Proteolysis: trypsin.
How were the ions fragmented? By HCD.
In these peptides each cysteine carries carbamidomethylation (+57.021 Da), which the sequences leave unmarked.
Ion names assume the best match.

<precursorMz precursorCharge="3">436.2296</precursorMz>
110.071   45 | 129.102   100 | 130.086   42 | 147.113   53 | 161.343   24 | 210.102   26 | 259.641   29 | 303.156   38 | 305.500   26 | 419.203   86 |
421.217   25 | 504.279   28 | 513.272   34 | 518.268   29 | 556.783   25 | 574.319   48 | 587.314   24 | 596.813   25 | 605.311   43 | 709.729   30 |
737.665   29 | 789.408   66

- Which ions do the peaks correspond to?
  y1 +K 147.11, y5 574.32, y7 +SQ 789.41, y9^2 +HV 513.27, y10^2 +S 556.78, b4 419.20, b4^2 210.10, b5 +V 518.27, b5^2 259.64, b6 +S 605.31, b6^2 303.16, y1-H2O 129.10, y1-NH3 130.09, internal PSHV 421.22, imm H 110.07

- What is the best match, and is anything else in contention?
  PPSHVSQAEQVK, probability 99%